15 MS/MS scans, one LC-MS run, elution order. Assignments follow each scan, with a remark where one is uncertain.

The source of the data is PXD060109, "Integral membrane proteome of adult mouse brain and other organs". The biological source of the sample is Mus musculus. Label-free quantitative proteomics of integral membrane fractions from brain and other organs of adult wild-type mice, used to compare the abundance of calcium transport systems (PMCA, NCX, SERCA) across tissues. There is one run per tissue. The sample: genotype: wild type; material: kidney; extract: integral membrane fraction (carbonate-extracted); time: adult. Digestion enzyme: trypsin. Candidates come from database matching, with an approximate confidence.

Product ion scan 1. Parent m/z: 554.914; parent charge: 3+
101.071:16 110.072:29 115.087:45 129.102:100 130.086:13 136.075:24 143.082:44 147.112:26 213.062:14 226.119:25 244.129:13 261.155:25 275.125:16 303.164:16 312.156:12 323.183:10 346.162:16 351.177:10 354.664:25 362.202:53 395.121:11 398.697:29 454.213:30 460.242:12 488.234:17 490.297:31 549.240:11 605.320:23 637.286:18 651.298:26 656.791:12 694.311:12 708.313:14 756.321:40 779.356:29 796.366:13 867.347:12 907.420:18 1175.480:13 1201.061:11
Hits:
- AAAHHYGAQC(triox)DKTNK - 90%
Molecular formula: C67H103N23O25S
Theoretical neutral mass: 1661.7216 Da
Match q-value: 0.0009
Matched peaks:
y1	147.112
y2	261.155
y3	362.202
y4	490.297
y5	605.320
y5(2+)	303.164
y6	756.321
y10	1175.480
y11(2+)	656.791
b2	143.082
b4	351.177
b5	488.234
b6	651.298
b7	708.313
b7(2+)	354.664
b8	779.356
b9	907.420
b9(2+)	454.213
y1-H2O	129.102
y1-NH3	130.086
y2-NH3	244.129
y7-NH3	867.347
a2	115.087
a4	323.183
a5	460.242
p-NH3(3+)	549.240
internal-HH	275.125
internal-AHH	346.162
internal-C(triox)DK	395.121
imm Q	101.071
imm H	110.072
imm Y	136.075

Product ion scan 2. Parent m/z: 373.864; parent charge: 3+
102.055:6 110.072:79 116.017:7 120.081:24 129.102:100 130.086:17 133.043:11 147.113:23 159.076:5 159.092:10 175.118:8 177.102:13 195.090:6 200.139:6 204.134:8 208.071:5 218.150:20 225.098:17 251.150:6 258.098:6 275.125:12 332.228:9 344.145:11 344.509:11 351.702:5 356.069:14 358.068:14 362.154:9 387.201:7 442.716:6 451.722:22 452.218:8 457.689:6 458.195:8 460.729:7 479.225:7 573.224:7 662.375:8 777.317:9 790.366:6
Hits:
- AKEEGSWK(cam)K - 70%
Matched peaks:
y1	147.113
y2	332.228
y7(2+)	460.729
b2	200.139
y1-H2O	129.102
y1-NH3	130.086
y6-H2O(2+)	387.201
y7-H2O(2+)	451.722
y7-NH3(2+)	452.218
imm E	102.055
imm W	159.092

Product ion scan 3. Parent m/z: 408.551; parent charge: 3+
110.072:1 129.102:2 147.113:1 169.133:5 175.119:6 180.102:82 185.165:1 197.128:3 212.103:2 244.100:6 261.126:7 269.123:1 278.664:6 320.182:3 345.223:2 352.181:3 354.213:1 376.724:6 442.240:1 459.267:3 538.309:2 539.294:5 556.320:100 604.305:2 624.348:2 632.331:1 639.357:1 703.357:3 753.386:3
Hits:
- VNGSLETK(cam)YR - 35%
Matched peaks:
y1	175.119
y4	624.348
y5	753.386

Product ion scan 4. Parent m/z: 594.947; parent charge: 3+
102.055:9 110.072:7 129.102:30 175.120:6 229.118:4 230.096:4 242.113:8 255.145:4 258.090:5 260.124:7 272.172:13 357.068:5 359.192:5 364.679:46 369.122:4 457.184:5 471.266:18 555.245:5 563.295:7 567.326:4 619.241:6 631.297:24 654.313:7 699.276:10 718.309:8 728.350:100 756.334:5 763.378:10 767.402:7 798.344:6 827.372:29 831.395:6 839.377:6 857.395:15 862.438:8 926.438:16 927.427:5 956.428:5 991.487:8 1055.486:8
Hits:
- KP(ox)GPGMN(deam)GAVEPC(cam)AQPR - 45%
- KPGP(ox)GMN(deam)GAVEPC(cam)AQPR - 45%
- KPGPGM(ox)N(deam)GAVEPC(cam)AQPR - 10%
Matched peaks (best match):
y1	175.120
y2	272.172
y4	471.266
y5	631.297
y6	728.350
y6(2+)	364.679
y7	857.395
b8	756.334
b9	827.372
b10	926.438
b11	1055.486
y2-NH3	255.145
y7-H2O	839.377
internal-VE	229.118
internal-PC(cam)-CO	230.096
internal-PC(cam)	258.090
internal-PC(cam)AQ	457.184
imm E	102.055

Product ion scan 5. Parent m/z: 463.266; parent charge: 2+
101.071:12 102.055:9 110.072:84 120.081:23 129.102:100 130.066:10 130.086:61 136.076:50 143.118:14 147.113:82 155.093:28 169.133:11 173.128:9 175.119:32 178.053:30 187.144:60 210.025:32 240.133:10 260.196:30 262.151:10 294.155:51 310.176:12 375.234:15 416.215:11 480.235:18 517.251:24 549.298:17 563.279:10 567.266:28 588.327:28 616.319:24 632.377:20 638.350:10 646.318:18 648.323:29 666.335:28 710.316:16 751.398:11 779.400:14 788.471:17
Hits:
- HK(fo)WSVLK - 55%
- (fo)-HKWSVLK - 35%
Matched peaks (best match):
y1	147.113
y2	260.196
y5	632.377
y6	788.471
b2	294.155
b3	480.235
b4	567.266
b5	666.335
y1-H2O	129.102
y1-NH3	130.086
b5-H2O	648.323
imm H	110.072

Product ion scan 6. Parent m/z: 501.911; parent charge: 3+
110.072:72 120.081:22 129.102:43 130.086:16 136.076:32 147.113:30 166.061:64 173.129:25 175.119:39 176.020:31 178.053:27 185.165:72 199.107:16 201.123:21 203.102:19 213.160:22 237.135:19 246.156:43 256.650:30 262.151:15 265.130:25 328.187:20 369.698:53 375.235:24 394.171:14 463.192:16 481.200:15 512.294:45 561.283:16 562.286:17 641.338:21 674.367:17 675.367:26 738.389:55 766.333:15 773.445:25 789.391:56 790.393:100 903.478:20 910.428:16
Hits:
- (fo)-HVESIGDPEHISR - 90%
Molecular formula: C63H98N20O23
Theoretical neutral mass: 1502.7114 Da
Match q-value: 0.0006
Matched peaks:
y1	175.119
y2	262.151
y3	375.235
y4	512.294
y4(2+)	256.650
y5	641.338
y6	738.389
y6(2+)	369.698
y8	910.428
b1	166.061
b2	265.130
b3	394.171
b4	481.200
b7	766.333
b4-H2O	463.192
a2	237.135
internal-SI-CO	173.129
internal-SI	201.123
imm H	110.072

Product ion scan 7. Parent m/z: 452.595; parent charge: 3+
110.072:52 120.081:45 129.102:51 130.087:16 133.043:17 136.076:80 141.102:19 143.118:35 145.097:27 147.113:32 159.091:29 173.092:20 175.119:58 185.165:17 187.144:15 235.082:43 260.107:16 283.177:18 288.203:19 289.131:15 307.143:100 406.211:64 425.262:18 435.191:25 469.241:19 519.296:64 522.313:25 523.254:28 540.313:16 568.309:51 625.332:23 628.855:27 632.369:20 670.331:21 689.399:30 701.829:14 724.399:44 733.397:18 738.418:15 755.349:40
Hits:
- VPK(cam)GEVGLLVC(cam)K - 55%
- VPKGE(cam)VGLLVC(cam)K - 15%
- (cam)-VPKGEVGLLVC(cam)K - 5%
Matched peaks (best match):
y1	147.113
y2	307.143
y3	406.211
y4	519.296
y6	689.399
y11(2+)	628.855
b5	568.309
b7	724.399
y1-H2O	129.102
y1-NH3	130.087
y2-H2O	289.131
a5	540.313
internal-PK(cam)GE	469.241
internal-PK(cam)GEVG	625.332
imm C(cam)	133.043

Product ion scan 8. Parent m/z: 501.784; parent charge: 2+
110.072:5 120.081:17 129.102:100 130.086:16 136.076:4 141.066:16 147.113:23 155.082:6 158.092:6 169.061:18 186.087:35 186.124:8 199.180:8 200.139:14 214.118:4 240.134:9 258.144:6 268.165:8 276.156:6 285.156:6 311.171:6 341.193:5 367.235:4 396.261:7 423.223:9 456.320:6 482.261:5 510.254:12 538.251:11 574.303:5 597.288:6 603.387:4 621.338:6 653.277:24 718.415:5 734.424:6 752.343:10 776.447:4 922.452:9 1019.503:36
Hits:
- K(fo)QDFPLVK - 65%
- (fo)-KQDFPLVK - 5%
Matched peaks (best match):
y1	147.113
y4	456.320
y5	603.387
y6	718.415
b2	285.156
y1-NH3	130.086
a1	129.102
imm F	120.081

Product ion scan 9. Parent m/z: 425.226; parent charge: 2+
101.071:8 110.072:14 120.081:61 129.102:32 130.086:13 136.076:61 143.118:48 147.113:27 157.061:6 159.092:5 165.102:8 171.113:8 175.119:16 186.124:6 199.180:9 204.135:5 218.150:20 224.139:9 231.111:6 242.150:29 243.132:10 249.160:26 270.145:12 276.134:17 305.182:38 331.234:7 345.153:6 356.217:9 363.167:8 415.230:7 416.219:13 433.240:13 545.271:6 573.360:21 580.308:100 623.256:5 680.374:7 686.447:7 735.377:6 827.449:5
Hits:
- (fo)-AGIFQSAK - 90%
Molecular formula: C38H60N10O12
Theoretical neutral mass: 848.4392 Da
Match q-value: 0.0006
Matched peaks:
y1	147.113
y2	218.150
y3	305.182
y4	433.240
y5	580.308
b2	157.061
b3	270.145
b5	545.271
y1-H2O	129.102
y1-NH3	130.086
y4-H2O	415.230
a3	242.150
p-H2O(2+)	416.219
internal-GI-CO	143.118
internal-GI	171.113
internal-FQ	276.134
internal-FQS-H2O	345.153
internal-FQS	363.167
imm Q	101.071
imm F	120.081

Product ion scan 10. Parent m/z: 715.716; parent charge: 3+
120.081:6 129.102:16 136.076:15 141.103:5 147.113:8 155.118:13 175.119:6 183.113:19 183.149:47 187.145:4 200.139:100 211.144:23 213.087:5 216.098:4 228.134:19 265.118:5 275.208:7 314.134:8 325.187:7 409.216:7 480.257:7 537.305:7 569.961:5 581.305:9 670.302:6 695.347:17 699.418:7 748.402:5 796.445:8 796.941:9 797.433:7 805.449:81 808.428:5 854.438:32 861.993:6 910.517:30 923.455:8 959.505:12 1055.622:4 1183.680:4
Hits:
- NLPLPDTIQDIQKQS(ph)VKK - 95%
Molecular formula: C91H158N25O32P
Theoretical neutral mass: 2144.1242 Da
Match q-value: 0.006
Matched peaks:
y1	147.113
y2	275.208
y6	797.433
y12(2+)	748.402
y14(2+)	854.438
y16(2+)	959.505
b2	228.134
b3	325.187
y1-H2O	129.102
y9-H3PO4	1055.622
y10-H3PO4	1183.680
y14-H3PO4(2+)	805.449
y15-H3PO4(2+)	861.993
y16-H3PO4(2+)	910.517
a2	200.139
internal-LP-CO	183.149
internal-LP	211.144
internal-PD	213.087
internal-PDT	314.134
internal-PDTIQD	670.302

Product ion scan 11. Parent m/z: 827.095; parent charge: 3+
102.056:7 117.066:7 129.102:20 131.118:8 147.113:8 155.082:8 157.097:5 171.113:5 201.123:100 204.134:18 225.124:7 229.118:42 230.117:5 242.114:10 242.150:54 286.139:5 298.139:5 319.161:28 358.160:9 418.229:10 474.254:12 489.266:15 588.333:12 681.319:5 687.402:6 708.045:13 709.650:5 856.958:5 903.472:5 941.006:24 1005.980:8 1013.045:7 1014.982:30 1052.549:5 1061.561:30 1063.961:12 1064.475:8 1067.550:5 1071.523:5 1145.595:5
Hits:
- DIEPGSPAEAAGLKNNDLVVAVN(deam)GK - 99%
Molecular formula: C106H175N29O39
Theoretical neutral mass: 2478.2602 Da
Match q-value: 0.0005
Matched peaks:
y1	147.113
y2	204.134
y3	319.161
y4	418.229
y5	489.266
y6	588.333
y7	687.402
y17(2+)	856.958
y19(2+)	941.006
y22(2+)	1061.561
y22(3+)	708.045
b2	229.118
b3	358.160
y1-H2O	129.102
y22-H2O(2+)	1052.549
a2	201.123
internal-PG	155.082
internal-GL	171.113
internal-PGS	242.114
internal-AGL	242.150
internal-AVN(deam)	286.139
internal-PAE	298.139
imm E	102.056

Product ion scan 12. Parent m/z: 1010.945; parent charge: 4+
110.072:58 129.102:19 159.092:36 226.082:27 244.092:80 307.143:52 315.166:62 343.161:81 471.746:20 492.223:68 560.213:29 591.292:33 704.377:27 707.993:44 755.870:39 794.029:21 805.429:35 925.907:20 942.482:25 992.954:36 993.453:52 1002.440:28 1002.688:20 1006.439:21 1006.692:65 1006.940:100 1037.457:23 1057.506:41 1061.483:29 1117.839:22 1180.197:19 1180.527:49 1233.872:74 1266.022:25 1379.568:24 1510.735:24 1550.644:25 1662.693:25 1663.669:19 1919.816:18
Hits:
- (fo)-TNVC(cam)GMIQGTRDDADWAHGDSSQPEQVDHTLVGQC(cam)K - 40%
Matched peaks:
y2	307.143
y4	492.223
y5	591.292
y6	704.377
y7	805.429
y8	942.482
y8(2+)	471.746
y9	1057.506
y13	1510.735
y13(2+)	755.870
y18(2+)	992.954
y19(2+)	1061.483
y19(3+)	707.993
y32(3+)	1180.197
b2	244.092
b3	343.161
b5	560.213
b15	1662.693
b17	1919.816
b23(2+)	1266.022
y1-H2O	129.102
b2-H2O	226.082
a3	315.166
p-H2O(4+)	1006.439
p-NH3(4+)	1006.692
imm H	110.072
imm W	159.092
y18(2+) isotope	993.453
p-NH3(4+) isotope	1006.940
y32(3+) isotope	1180.527

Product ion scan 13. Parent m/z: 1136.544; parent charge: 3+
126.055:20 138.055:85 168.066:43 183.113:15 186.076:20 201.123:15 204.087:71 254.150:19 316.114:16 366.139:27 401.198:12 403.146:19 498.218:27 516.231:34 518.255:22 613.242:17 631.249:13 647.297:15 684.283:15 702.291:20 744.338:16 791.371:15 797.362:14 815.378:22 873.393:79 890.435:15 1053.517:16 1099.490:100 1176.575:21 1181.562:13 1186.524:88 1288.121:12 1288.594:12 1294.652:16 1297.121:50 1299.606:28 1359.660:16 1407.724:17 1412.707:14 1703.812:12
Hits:
- LSAEDLDAPGSPN(deam)SHIVYQLLSPEPEEGAENK - 75%
Matched peaks:
y5	518.255
y6	647.297
y8	873.393
y10	1099.490
y11	1186.524
y12	1299.606
y13	1412.707
y15	1703.812
y21(2+)	1176.575
y24(2+)	1297.121
b2	201.123
b4	401.198
b5	516.231
b7	744.338
b8	815.378
y24-H2O(2+)	1288.121
y24-NH3(2+)	1288.594
b2-H2O	183.113
b3-H2O	254.150
b5-H2O	498.218
b8-H2O	797.362
internal-AED	316.114
internal-SAED	403.146
internal-PEEGAE	613.242

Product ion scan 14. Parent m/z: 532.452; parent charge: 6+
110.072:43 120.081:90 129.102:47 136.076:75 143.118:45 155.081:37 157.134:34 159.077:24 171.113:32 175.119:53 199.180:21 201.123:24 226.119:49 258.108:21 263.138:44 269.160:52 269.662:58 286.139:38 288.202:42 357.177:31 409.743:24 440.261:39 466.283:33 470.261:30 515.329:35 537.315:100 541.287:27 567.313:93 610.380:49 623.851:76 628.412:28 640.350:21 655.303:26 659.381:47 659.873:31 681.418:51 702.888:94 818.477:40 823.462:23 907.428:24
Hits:
- VADALANAAGHLDDLPGALSALSDLHAH(cam)KLR - 45%
- VADALANAAGHLDDLPGALSALSDLHAHK(cam)LR - 30%
Matched peaks (best match):
y1	175.119
y2	288.202
y4	610.380
y5	681.418
y6	818.477
y6(2+)	409.743
y7(2+)	466.283
y9(2+)	567.313
y10(2+)	623.851
y11(2+)	659.381
y12(2+)	702.888
y15(2+)	823.462
b2	171.113
b3	286.139
b4	357.177
b5	470.261
a2	143.118
internal-PG	155.081
internal-SA	159.077
internal-LS	201.123
internal-PGA	226.119
internal-ADA	258.108
imm H	110.072

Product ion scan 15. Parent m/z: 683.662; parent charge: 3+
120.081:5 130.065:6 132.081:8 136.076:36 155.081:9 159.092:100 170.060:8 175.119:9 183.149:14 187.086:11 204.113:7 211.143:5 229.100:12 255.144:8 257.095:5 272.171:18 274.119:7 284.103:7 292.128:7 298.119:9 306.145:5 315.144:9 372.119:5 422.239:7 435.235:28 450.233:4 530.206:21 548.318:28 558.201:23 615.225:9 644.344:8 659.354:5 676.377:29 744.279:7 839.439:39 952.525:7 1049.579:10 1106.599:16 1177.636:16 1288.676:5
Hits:
- C(pyrocam)LDWWQAGPIYQIYPR - 75%
Matched peaks:
y1	175.119
y2	272.171
y3	435.235
y4	548.318
y5	676.377
y6	839.439
y7	952.525
y8	1049.579
y9	1106.599
y10	1177.636
b2	257.095
b3	372.119
b4	558.201
b5	744.279
y2-NH3	255.144
y5-NH3	659.354
y11-NH3	1288.676
a2	229.100
a4	530.206
internal-GP	155.081
internal-PI-CO	183.149
internal-PI	211.143
internal-YQ	292.128
internal-WQ	315.144
imm Y	136.076
imm W	159.092